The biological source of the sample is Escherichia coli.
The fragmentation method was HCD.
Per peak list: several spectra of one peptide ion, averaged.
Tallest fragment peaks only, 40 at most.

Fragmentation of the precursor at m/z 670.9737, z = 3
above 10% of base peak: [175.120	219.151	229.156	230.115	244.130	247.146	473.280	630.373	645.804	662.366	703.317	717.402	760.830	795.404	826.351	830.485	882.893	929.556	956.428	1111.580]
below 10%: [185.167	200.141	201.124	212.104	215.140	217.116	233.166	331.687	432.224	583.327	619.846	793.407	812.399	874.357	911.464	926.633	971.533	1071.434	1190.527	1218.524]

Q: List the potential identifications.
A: VFIMDDAEQFMPNYLR and a sodium ion in place of a proton (+21.982 Da), position not fixed by the fragments
Confidence in the match: confident

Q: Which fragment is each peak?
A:
882.893	y14^2
219.151	a2
826.351	y13^2
662.366	y5
247.146	b2
956.428	y15^2
703.317	y11^2
760.830	y12^2
645.804	y10^2
175.120	y1
331.687	y5^2
212.104	internal PN
1190.527	a10
793.407	y6
1218.524	b10